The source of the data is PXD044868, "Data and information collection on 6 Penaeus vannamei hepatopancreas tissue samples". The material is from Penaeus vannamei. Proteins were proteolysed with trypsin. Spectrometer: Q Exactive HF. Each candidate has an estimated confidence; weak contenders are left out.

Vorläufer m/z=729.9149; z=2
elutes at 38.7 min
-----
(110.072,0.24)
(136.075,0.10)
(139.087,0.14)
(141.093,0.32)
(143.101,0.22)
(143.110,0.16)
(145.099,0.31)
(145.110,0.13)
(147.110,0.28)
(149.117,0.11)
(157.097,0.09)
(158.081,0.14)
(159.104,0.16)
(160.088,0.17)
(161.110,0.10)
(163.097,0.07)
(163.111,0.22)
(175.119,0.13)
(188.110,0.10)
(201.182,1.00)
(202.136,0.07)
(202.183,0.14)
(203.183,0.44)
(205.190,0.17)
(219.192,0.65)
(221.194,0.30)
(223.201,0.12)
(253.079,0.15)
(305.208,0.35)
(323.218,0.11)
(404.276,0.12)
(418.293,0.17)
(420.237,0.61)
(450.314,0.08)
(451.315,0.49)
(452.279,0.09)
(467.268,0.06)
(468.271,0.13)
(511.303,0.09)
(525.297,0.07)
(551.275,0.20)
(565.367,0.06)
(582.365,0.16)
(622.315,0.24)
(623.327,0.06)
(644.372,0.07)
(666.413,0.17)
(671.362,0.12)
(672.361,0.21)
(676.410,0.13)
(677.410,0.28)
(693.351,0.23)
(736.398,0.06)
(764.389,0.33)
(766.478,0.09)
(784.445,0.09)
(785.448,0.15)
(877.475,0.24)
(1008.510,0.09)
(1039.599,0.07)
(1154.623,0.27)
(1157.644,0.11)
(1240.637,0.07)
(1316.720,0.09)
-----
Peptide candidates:
1) (+304.21)-DMAAALMK(+304.21) (prob. 99%)
Chemical formula: C49[13C]14H111N15[15N]2O17S2; Monoisotopic mass: 1457.8196 Da; Mass error: -3.0 ppm; Intensity explained: 22%; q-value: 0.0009; Source protein: N-acetyl-D-glucosamine kinase (C7M84_004129, A0A3R7MI86); Organism: Penaeus vannamei
Interpreted peaks:
- 420.237: b1
- 451.315: y1
- 551.275: b2
- 622.315: b3
- 693.351: b4
- 736.398: a5
- 764.389: b5
- 766.478: y4
- 877.475: b6
- 1008.510: b7
- 1039.599: y7